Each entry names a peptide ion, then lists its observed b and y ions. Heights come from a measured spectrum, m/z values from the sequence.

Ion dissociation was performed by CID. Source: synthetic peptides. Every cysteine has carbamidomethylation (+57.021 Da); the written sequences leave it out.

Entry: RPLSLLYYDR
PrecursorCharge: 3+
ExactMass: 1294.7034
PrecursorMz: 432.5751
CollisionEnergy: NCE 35
mz_array: [175.119, 184.126, 227.108, 254.161, 284.184, 290.146, 308.640, 340.726, 365.182, 367.245, 422.258, 453.209, 454.277, 465.240, 503.790, 521.782, 561.303, 567.361, 616.273, 680.445, 729.357, 842.441, 843.509]
intensity_array: [9, 1, 36, 10, 66, 73, 557, 999, 261, 4, 719, 560, 158, 11, 102, 19, 15, 496, 873, 361, 74, 3, 21]
ion: ["y1", "b3^2+", "y3^2+", "b2", "b5^2+", "y2", "y4^2+", "b6^2+", "y5^2+", "b3", "b7^2+", "y3", "b4", "y7^2+", "b8^2+", "y8^2+", "b9^2+", "b5", "y4", "b6", "y5", "y6", "b7"]

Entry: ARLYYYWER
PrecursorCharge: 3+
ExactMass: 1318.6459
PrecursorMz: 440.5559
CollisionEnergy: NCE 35
mz_array: [171.118, 175.119, 228.146, 245.624, 252.650, 304.162, 327.156, 334.182, 341.230, 408.687, 415.713, 490.219, 490.241, 504.293, 508.753, 546.761, 573.274, 653.304, 667.356, 816.367, 830.420, 1016.499]
intensity_array: [2, 51, 9, 178, 4, 199, 326, 178, 14, 62, 672, 999, 999, 132, 170, 6, 44, 270, 352, 14, 115, 1]
ion: ["b3^2+", "y1", "b2", "y3^2+", "b4^2+", "y2", "y4^2+", "b5^2+", "b3", "y5^2+", "b6^2+", "y6^2+", "y3", "b4", "b7^2+", "y7^2+", "b8^2+", "y4", "b5", "y5", "b6", "b7"]

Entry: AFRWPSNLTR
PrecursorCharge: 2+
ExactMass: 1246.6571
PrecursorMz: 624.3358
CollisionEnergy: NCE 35
mz_array: [175.119, 219.113, 276.167, 344.193, 373.193, 375.214, 389.251, 430.214, 437.233, 486.756, 503.294, 515.283, 537.280, 561.293, 590.326, 658.346, 687.378, 745.378, 859.421, 873.458, 972.505, 1029.559, 1073.553, 1176.627]
intensity_array: [14, 67, 26, 16, 16, 368, 37, 31, 22, 89, 52, 165, 64, 156, 98, 25, 999, 66, 175, 881, 144, 100, 261, 2]
ion: ["y1", "b2", "y2", "y6^2+", "b6^2+", "b3", "y3", "b7^2+", "y7^2+", "b8^2+", "y4", "y8^2+", "b9^2+", "b4", "y5", "b5", "y6", "b6", "b7", "y7", "b8", "y8", "b9", "y9"]

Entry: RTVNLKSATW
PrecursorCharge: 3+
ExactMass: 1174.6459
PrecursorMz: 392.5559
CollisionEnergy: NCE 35
mz_array: [179.116, 205.097, 236.137, 258.156, 292.679, 296.658, 306.145, 353.200, 357.224, 377.182, 400.243, 410.222, 435.761, 464.214, 471.267, 486.285, 510.280, 584.352, 592.309, 705.393, 712.446, 799.478, 819.436]
intensity_array: [1, 229, 6, 6, 11, 3, 21, 8, 44, 107, 3, 8, 51, 19, 53, 999, 4, 110, 23, 6, 1, 1, 1]
ion: ["b3^2+", "y1", "b4^2+", "b2", "b5^2+", "y5^2+", "y2", "y6^2+", "b3", "y3", "b7^2+", "y7^2+", "b8^2+", "y4", "b4", "b9^2+", "y9^2+", "b5", "y5", "y6", "b6", "b7", "y7"]

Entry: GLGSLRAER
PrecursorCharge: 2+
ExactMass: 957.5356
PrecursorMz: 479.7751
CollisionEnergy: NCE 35
mz_array: [171.113, 175.119, 228.134, 266.154, 292.679, 304.162, 315.166, 322.696, 328.198, 366.212, 375.199, 394.722, 428.250, 451.264, 531.300, 584.352, 644.384, 655.389, 731.416, 784.431, 788.437]
intensity_array: [107, 530, 47, 13, 2, 49, 33, 38, 4, 39, 210, 159, 16, 41, 35, 149, 19, 60, 7, 999, 50]
ion: ["b2", "y1", "b3", "y4^2+", "b6^2+", "y2", "b4", "y5^2+", "b7^2+", "y6^2+", "y3", "y7^2+", "b5", "y8^2+", "y4", "b6", "y5", "b7", "y6", "b8", "y7"]

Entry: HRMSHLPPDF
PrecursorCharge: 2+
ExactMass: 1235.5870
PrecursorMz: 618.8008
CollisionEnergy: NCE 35
mz_array: [166.086, 294.167, 325.153, 363.184, 378.166, 425.208, 430.221, 472.221, 475.219, 512.240, 536.261, 588.303, 649.299, 725.362, 762.383, 859.436, 943.434, 956.488, 1071.515]
intensity_array: [1, 46, 12, 91, 21, 18, 40, 282, 44, 14, 999, 94, 14, 15, 7, 4, 61, 4, 70]
ion: ["y1", "b2", "b5^2+", "y6^2+", "y3", "b3", "b7^2+", "y8^2+", "y4", "b4", "b9^2+", "y5", "b5", "y6", "b6", "b7", "y8", "b8", "b9"]

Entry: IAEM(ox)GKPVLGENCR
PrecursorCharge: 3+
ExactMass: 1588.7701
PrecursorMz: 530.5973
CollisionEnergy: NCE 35
mz_array: [175.119, 185.128, 225.100, 289.621, 314.171, 318.132, 323.665, 335.150, 372.191, 374.674, 421.726, 424.208, 449.193, 461.206, 472.735, 478.268, 506.778, 518.228, 536.782, 565.293, 571.300, 578.235, 628.321, 635.257, 638.810, 646.323, 703.332, 708.336, 738.850, 743.376, 748.341, 842.444, 847.409, 944.462, 955.528, 1012.550]
intensity_array: [25, 113, 7, 16, 90, 116, 19, 25, 37, 191, 116, 16, 222, 146, 190, 246, 127, 82, 12, 340, 52, 121, 19, 808, 492, 105, 904, 15, 999, 15, 176, 141, 16, 60, 57, 11]
ion: ["y1", "b2", "y3^2+", "y4^2+", "b3", "y5^2+", "b6^2+", "y2", "b7^2+", "y6^2+", "b8^2+", "y7^2+", "y3", "b4", "y8^2+", "b9^2+", "b10^2+", "b5", "y9^2+", "y10^2+", "b11^2+", "y4", "b12^2+", "y5", "y11^2+", "b6", "y12^2+", "b13^2+", "y13^2+", "b7", "y6", "b8", "y7", "y8", "b9", "b10"]

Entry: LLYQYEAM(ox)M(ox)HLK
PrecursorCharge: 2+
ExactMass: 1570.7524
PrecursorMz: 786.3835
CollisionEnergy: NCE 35
mz_array: [227.175, 260.197, 381.685, 390.239, 397.256, 446.207, 518.297, 527.738, 544.291, 591.768, 656.789, 673.299, 681.361, 691.327, 713.331, 729.841, 762.364, 810.403, 881.440, 891.406, 1028.476, 1054.470, 1175.511, 1182.528, 1312.570, 1345.592, 1425.654]
intensity_array: [19, 39, 2, 59, 48, 6, 82, 36, 70, 110, 33, 999, 117, 127, 73, 92, 273, 35, 43, 333, 40, 539, 23, 140, 71, 100, 114]
ion: ["b2", "y2", "y6^2+", "b3", "y3", "y7^2+", "b4", "y8^2+", "y4", "y9^2+", "b10^2+", "y10^2+", "b5", "y5", "b11^2+", "y11^2+", "y6", "b6", "b7", "y7", "b8", "y8", "b9", "y9", "b10", "y10", "b11"]